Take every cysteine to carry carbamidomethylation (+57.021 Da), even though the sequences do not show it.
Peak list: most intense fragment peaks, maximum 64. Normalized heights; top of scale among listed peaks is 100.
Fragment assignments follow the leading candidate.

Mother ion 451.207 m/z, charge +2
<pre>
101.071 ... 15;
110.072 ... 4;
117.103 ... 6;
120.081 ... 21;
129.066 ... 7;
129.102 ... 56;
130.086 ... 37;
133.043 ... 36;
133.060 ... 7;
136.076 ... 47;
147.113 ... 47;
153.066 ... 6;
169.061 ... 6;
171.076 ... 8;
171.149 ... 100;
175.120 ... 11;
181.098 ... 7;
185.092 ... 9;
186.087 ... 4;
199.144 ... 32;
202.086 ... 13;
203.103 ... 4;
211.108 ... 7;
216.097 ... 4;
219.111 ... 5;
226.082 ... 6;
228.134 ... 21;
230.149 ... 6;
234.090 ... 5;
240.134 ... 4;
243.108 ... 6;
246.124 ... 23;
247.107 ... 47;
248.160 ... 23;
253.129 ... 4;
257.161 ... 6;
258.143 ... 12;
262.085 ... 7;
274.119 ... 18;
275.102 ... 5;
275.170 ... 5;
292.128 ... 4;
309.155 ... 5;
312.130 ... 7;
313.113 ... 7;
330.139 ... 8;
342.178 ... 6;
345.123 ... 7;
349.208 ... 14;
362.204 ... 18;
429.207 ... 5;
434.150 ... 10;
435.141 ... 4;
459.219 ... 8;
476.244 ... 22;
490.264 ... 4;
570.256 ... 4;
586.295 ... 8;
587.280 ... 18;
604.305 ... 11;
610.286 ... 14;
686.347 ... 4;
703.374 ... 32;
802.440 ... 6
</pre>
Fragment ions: y1-H2O at 129.10; imm Y at 136.08; y1 at 147.11; y1-NH3 at 130.09; imm C(cam) at 133.04; y2 at 248.16; b2-H2O at 274.12; a1 at 101.07; y3 at 349.21; y5 at 610.29; b3-H2O at 434.15; y2-H2O at 230.15; b2-NH3 at 275.10; b2 at 292.13
Match: QYCTTTK
Conf.: very likely
Mods: only the fixed ones | Precursor neutral mass: 900.399 Da | Order not shown by the fragments: Q1-Y2, C3-T4
Probable second peptide in the scan: VVVQNSQK, 2+, precursor 451.26. Ions: b2 at 199.14; y2 at 275.17; y3 at 362.20; y4 at 476.24; y5 at 604.31; y6 at 703.37; y7 at 802.44

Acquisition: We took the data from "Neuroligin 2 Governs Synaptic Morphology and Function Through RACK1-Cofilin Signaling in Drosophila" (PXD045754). The sample material stems from Drosophila melanogaster. Digested with trypsin. Fragmentation was carried out by HCD, with Q Exactive as the instrument.